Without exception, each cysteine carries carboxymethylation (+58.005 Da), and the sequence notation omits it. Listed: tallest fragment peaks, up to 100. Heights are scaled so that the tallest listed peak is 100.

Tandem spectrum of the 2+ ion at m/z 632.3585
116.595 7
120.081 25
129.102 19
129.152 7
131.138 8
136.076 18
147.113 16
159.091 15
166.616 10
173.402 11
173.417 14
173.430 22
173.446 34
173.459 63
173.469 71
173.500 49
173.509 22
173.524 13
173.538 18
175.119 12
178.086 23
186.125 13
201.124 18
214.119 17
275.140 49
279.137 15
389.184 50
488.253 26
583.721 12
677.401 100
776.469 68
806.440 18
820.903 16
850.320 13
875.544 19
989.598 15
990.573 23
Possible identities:
* [Formyl]-FVNVVPTFGKK, probability 85%
Modified residues: formylation on the N-terminus; Monoisotopic mass: 1262.7023 Da; Precursor error: +0.1 ppm; Share of listed intensity explained: 39%; Cleavages seen: 5 of 10; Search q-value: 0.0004; From protein: Ubiquitin-like FUBI-ribosomal protein eS30 fusion protein (FAU, P62861); Location: 116-126; Organism: Homo sapiens; Neutral mass: 1262.702 Da
Fragment annotation:
ion	m/z
y6	677.401
y7	776.469
b3	389.184
b2	275.140
b4	488.253
immonium F	120.081
y1-H2O	129.102
y8	875.544
y1	147.113

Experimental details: Taxon: Homo sapiens. Sample conditions: material: immortalized podocytes, streptavidin pulldown; treatment: BioID bait Rac1; genotype: nucleotide-free mutant. The proteins underwent trypsin digestion. For these measurements the instrument was Orbitrap Fusion.